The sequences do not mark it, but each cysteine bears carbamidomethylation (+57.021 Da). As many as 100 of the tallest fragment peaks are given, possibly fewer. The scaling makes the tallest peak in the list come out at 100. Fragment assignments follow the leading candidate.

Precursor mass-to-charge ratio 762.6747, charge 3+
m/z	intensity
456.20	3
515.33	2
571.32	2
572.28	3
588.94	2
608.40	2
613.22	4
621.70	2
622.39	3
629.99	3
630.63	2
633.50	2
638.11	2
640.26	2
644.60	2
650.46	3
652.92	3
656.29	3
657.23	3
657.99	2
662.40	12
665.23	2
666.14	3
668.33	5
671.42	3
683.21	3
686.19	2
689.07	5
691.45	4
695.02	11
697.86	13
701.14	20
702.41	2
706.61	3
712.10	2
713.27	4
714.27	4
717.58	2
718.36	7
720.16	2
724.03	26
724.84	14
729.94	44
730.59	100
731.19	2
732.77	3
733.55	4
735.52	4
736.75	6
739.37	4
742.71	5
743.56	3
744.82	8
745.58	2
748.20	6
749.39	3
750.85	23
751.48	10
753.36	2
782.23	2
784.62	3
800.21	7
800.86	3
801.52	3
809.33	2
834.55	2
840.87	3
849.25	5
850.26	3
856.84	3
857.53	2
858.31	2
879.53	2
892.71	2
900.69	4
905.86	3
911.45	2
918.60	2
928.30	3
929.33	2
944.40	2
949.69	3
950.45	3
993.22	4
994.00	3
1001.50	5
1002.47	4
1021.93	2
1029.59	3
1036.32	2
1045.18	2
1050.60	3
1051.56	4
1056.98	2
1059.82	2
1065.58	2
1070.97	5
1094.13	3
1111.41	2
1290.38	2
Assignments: 572.28 (y4), 662.40 (y16+++), 695.02 (b13-H3PO4++), 701.14 (y5), 724.03 (y18-H2O+++ or y18-NH3+++), 744.82 (b14-H3PO4++), 1029.59 (y8)
Putative IDs:
1. VSDSSLS(ph)PEKFTQVECQHK [95%]
Modifications: phosphorylation on S7 | Precursor mass error: -0.5 ppm | Share of listed intensity explained: 15% | Cleavages seen: 4 of 18 | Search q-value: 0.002 | Precursor neutral mass: 2285.002 Da | Residues whose order the peaks leave open: V1-D3, S4-F11, T12-V14, C16-K19

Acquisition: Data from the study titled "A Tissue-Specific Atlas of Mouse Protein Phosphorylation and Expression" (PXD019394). In terms of species, the sample is from Mus musculus. The sample: run type: fraction series; material: testis; extract: phosphopeptides, SCX-IMAC enrichment; fraction: 12. The enzyme used for digestion was trypsin. Run on LTQ Orbitrap, fragmented with CID. Expect fragment mass errors of up to 0.5 m/z.